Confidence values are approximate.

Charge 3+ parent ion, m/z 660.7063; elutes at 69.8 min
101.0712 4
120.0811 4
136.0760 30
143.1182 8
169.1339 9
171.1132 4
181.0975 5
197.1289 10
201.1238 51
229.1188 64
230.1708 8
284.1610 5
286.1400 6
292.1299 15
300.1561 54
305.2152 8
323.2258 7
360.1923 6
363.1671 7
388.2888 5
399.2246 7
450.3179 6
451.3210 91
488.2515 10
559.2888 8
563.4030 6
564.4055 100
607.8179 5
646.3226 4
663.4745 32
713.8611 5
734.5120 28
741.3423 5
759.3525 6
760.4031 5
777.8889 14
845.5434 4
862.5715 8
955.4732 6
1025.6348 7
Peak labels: Q immonium at 101.0712; Y immonium at 136.0760; int. AV-CO at 143.1182; int. PV-CO at 169.1339; int. AV at 171.1132; int. PV at 197.1289; a2 at 201.1238; b2 at 229.1188; int. SPV at 284.1610; int. AVD at 286.1400; int. YQ at 292.1299; b3 at 300.1561; whole tag at 305.2152; int. PVY at 360.1923; int. YQA at 363.1671; b4 at 399.2246; y1 at 451.3210; int. PVYQ at 488.2515; int. PVYQA at 559.2888; y2 at 564.4055; y3 at 663.4745; y4 at 734.5120; b8-H2O at 741.3423; b8 at 759.3525; y5-NH3 at 845.5434; y5 at 862.5715; b10 at 955.4732; y6 at 1025.6348
Peptide call: DLAVDSASPVYQAVIK[+304.2071] (99%)
Modifications: a TMTpro tag on K16; Calculated mass: 1979.0900 Da; Explained intensity: 89%; Bonds covered: 10 of 15; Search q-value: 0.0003; Species: Mus musculus; Order taken from the database: D1-L2, D5-S8, P9-V10

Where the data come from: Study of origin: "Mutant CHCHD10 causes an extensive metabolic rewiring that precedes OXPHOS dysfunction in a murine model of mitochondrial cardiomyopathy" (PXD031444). Sample species: Mus musculus. Recorded for this sample: material: heart. The proteins underwent trypsin digestion. These are HCD spectra acquired on Orbitrap Fusion Lumos.